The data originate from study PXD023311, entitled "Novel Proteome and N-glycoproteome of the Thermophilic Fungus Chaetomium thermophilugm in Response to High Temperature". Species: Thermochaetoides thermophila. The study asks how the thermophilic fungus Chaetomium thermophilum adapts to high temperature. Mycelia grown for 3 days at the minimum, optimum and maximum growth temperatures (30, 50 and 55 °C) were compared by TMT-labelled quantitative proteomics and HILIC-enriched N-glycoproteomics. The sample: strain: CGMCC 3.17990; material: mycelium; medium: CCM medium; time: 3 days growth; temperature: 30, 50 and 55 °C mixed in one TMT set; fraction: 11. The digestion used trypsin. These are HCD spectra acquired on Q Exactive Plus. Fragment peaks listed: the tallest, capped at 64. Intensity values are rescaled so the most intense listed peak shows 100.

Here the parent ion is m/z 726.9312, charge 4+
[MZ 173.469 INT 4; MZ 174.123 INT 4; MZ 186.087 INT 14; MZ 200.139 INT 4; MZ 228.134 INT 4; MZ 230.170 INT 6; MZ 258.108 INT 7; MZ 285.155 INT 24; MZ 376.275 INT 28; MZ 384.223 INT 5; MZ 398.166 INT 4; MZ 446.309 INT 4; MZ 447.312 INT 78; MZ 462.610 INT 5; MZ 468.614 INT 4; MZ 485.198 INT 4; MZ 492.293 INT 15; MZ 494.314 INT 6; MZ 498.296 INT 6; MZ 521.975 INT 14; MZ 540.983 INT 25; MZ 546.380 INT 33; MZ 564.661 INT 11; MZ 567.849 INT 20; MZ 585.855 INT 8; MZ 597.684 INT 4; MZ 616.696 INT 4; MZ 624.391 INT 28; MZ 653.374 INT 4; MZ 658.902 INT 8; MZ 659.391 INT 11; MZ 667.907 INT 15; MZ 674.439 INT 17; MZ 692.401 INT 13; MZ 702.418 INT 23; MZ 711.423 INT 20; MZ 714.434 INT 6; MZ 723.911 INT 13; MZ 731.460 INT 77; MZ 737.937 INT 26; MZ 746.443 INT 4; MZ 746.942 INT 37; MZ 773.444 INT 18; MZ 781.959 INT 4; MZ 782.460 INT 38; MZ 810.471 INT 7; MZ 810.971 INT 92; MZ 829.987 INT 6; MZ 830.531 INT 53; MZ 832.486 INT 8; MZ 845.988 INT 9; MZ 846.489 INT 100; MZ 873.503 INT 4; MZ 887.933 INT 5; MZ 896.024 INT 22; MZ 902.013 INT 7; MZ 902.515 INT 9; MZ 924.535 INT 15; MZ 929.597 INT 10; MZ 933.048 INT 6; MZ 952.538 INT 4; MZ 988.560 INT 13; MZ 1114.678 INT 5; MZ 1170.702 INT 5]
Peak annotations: 186.09 int. GQ, 200.14 int. QV-CO, 228.13 int. QV, 230.17 whole tag, 285.16 int. VGQ, 376.28 y1, 384.22 int. VGQV, 447.31 y2, 494.31 b5²⁺, 546.38 y3, 567.85 b6²⁺, 624.39 b7²⁺, 658.90 b8-H2O²⁺, 659.39 b8-NH3²⁺, 667.91 b8²⁺, 674.44 y4, 702.42 b9-H2O²⁺, 711.42 b9²⁺, 714.43 y5-NH3, 731.46 y5, 737.94 b10-H2O²⁺, 746.94 b10²⁺, 782.46 b11²⁺, 810.97 b12²⁺, 830.53 y6, 846.49 b13²⁺, 896.02 b14²⁺, 924.54 b15²⁺, 929.60 y7, 988.56 b16²⁺, 1114.68 y9
Likeliest peptide: [TMT6plex]-K[TMT6plex]GETIFISSAAGAVGQVVGQVAK[TMT6plex]
Est. probability: 0.99
Chemical formula: C122[13C]12H225N30[15N]3O37
Theoretical neutral mass: 2903.7053 Da
Explained intensity: 77%
Bond coverage: 18 of 22
From protein: Dehydrogenase FUB6 (CTHT_0049510, G0SBA4)
Location: 164-186
Protein's organism: Chaetomium thermophilum